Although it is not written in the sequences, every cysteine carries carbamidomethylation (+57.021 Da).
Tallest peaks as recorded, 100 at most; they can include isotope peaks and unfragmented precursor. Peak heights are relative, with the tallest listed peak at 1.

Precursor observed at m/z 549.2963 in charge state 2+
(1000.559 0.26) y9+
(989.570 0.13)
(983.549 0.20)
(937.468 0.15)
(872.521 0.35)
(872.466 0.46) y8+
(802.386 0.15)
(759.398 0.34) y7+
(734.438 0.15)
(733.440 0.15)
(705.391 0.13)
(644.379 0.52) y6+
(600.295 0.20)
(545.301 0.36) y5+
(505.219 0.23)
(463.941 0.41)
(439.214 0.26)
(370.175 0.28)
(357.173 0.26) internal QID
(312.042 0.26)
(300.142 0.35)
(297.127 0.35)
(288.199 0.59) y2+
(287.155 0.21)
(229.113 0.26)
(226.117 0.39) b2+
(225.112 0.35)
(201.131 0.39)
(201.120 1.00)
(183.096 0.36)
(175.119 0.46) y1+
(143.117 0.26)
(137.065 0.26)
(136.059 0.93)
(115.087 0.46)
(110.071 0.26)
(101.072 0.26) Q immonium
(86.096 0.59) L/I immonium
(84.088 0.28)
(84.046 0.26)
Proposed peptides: {"PQIDVAGEIR": 0.90}
Elemental formula: C47H80N14O16; Mass error: -8.8 ppm; Bonds covered: 7 of 9; Measured neutral mass: 1096.578 Da; Stretches of unproven order: A6-E8

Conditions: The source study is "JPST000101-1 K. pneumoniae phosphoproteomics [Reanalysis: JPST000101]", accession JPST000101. organism=Klebsiella pneumoniae. Experimental condition: extract: phosphopeptide enrichment. Digestion protease: trypsin. Note that the instrument was TripleTOF 5600.